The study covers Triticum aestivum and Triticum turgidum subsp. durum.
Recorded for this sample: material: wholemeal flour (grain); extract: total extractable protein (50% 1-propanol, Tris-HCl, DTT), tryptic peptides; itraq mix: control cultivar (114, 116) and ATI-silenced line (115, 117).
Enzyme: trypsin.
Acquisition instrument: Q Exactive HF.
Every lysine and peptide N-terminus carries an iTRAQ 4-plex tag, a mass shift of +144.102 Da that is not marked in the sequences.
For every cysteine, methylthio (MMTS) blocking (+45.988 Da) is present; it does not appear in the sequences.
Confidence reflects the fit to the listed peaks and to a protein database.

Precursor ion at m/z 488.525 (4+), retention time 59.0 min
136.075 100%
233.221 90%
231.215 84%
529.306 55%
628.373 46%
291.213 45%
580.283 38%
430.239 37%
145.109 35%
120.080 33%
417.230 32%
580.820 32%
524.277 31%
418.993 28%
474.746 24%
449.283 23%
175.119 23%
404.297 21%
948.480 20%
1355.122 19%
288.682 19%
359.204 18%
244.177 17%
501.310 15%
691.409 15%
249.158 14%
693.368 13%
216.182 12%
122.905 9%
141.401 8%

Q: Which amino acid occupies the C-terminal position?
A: Residue: arginine (R).

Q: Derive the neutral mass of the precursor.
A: 1950.071 Da, obtained as 4 × (m/z − 1.00728).

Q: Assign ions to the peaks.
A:
ion	m/z
y1 +R	175.119
y3^2+ +KE	288.682
y6^2+ +AAD	417.230
y7 +D	948.480
y7^2+	474.746
y8^2+ +V	524.277
y9^2+ +L	580.820
b1 +V	244.177
b2 +D	359.204
b3 +A	430.239
b4 +V	529.306
b5 +V	628.373
a1	216.182
a4	501.310
immonium Y	136.075
tag ion	145.109

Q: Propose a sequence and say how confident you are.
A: VDAVVYLVDAADKER, confident